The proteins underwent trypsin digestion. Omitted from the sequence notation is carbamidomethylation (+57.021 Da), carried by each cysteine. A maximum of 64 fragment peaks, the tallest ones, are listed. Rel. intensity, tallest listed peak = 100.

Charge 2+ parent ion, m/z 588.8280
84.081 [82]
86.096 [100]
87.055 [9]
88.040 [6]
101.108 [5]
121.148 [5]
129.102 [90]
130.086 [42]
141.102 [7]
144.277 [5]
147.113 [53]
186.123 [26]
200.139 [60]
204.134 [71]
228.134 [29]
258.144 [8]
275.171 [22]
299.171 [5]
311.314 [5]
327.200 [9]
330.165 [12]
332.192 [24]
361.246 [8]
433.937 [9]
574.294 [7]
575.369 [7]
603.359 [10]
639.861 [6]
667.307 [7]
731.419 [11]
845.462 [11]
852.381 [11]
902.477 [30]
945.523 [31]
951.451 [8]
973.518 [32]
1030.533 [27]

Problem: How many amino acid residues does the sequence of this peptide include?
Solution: It has 12 residues.

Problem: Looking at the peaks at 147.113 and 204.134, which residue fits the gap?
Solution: The match is glycine (G): gap 57.021, residue mass 57.021.

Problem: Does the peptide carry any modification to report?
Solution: The answer is no.

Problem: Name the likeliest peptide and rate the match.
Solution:
#1 RYGLIGANGAGK, 0.99

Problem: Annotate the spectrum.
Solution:
mz,ion
147.113,y1
204.134,y2
275.171,y3
332.192,y4
574.294,y7
603.359,b5
731.419,b7
845.462,b8
902.477,b9
973.518,b10
1030.533,b11
129.102,y1-H2O
130.086,y1-NH3
186.123,y2-H2O
258.144,y3-NH3
575.369,a5
945.523,a10
84.081,imm K-NH3
86.096,imm L/I
87.055,imm N
101.108,imm K
Apparently also in the isolation window: NLVGQDGYQGK, charge 2, m/z 589.79; its peaks: b2 228.134, b3 327.200, y6 667.307, y8 852.381, y9 951.451